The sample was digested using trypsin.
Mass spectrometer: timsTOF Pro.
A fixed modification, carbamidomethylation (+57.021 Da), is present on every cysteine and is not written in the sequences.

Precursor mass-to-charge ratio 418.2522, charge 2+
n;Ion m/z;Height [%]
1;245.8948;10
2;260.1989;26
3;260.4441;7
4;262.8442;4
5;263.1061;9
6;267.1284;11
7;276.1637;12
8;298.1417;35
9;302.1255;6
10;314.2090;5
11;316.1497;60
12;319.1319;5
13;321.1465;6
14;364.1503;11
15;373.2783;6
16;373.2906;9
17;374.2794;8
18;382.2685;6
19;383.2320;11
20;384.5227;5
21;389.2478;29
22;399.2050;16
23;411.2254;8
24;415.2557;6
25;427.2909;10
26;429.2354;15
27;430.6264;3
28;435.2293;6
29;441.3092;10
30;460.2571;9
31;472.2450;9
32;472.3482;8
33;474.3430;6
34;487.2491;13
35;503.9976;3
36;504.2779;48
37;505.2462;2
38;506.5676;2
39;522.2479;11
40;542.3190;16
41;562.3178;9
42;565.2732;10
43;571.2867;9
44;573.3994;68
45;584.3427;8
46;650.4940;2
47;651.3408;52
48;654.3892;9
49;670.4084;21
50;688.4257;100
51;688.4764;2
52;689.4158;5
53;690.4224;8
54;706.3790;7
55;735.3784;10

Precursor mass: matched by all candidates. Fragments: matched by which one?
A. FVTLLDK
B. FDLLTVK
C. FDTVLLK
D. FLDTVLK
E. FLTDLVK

Candidate C.

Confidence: firm
Fragment annotation: y2 at 260.1989; y3 at 373.2783; y4 at 472.3482; y5 at 573.3994; y6 at 688.4257; b2 at 263.1061; b3 at 364.1503; y6-H2O at 670.4084; DTV-H2O internal at 298.1417; TVL internal at 314.2090; DTV internal at 316.1497; TVLL internal at 427.2909; DTVL internal at 429.2354